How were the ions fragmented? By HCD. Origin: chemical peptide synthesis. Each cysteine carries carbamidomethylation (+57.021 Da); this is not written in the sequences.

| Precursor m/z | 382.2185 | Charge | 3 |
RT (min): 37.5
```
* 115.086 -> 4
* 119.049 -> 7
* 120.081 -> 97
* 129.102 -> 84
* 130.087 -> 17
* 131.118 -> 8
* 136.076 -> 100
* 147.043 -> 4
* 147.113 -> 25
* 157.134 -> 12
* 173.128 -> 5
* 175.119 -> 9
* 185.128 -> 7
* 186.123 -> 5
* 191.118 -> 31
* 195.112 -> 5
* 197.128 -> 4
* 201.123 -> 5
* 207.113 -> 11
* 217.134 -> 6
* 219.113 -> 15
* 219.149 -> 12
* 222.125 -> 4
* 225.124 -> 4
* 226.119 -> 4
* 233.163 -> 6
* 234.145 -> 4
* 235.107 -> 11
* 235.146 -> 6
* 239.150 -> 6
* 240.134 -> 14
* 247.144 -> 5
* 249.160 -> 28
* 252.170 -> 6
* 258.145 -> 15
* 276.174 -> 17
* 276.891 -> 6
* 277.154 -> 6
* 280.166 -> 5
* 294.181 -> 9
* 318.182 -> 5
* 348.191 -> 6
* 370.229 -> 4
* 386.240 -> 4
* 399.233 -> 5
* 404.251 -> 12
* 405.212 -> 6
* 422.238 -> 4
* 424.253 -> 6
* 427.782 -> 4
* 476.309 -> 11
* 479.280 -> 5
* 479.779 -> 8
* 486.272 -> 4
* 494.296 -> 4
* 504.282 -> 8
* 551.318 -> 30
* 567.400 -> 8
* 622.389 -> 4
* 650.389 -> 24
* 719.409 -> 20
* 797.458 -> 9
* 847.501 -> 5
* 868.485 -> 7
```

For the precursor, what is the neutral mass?
1143.634 Da, i.e. (m/z − 1.00728) × 3.

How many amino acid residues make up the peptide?
Length: 9 residues.

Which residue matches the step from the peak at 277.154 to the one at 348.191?
The residue matching the gap of 71.037 is alanine (A), residue mass 71.037.

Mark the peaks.
immonium F at 120.081, y1-H2O at 129.102, y1-NH3 at 130.087, immonium Y at 136.076, y1 at 147.113, int IA-CO at 157.134, int IA at 185.128, int AF-CO at 191.118, int AF at 219.113, int FV-CO at 219.149, int FV at 247.144, a2 at 249.160, y2-H2O at 258.145, b2 at 277.154, int AFV at 318.182, b3 at 348.191, y3-H2O at 386.240, y6^2+ at 399.233, y3 at 404.251, int FKE at 405.212, int VFKE at 504.282, y4 at 551.318, y5 at 650.389, y6 at 797.458, y7 at 868.485

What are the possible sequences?
#1 YIAFVFKEK, 99%

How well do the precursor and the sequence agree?
m/z calculated: 382.2182. Resulting error: +0.7 ppm.

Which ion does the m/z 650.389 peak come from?
Identity of m/z 650.389: y5 - the last 5 residues (VFKEK), charge 1+.

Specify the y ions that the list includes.
y1, y3, y4, y5, y6 and y7.

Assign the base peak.
m/z 136.076 corresponds to immonium Y, i.e. the immonium ion of tyrosine.